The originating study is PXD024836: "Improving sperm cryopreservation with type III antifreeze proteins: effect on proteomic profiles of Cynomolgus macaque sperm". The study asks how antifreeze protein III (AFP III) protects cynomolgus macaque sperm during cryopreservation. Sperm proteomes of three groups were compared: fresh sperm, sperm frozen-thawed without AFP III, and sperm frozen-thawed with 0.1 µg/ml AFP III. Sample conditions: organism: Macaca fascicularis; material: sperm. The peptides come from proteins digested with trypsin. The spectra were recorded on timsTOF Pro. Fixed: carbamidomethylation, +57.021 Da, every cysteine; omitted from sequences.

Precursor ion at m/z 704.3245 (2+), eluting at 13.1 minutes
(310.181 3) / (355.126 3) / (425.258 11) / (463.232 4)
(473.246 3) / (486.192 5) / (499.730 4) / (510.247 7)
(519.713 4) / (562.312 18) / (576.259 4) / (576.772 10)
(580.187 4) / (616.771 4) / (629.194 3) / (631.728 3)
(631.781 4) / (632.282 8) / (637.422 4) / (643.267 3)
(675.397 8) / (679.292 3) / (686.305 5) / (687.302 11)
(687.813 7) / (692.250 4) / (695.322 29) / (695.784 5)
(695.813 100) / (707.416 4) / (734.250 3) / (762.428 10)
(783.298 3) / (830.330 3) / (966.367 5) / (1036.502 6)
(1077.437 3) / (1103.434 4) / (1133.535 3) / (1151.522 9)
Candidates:
1. QQDNCSLHHLR	0.99
Calculated monoisotopic mass: 1406.6473 Da; Mass error: -9.1 ppm; Intensity explained: 67%; Bonds covered: 7 of 10; Precursor neutral mass: 1406.634 Da; Specificity: one end was not made by the enzyme
Identified fragments: 355.126 = b3-NH3; 425.258 = y3; 486.192 = b4; 510.247 = y8-NH3++; 562.312 = y4; 576.259 = y9++; 629.194 = b5-NH3; 631.781 = y10-NH3++; 675.397 = y5; 695.322 = precursor-H2O++; 695.813 = precursor-NH3++; 762.428 = y6; 966.367 = b8-NH3; 1036.502 = y8; 1103.434 = b9-NH3; 1151.522 = y9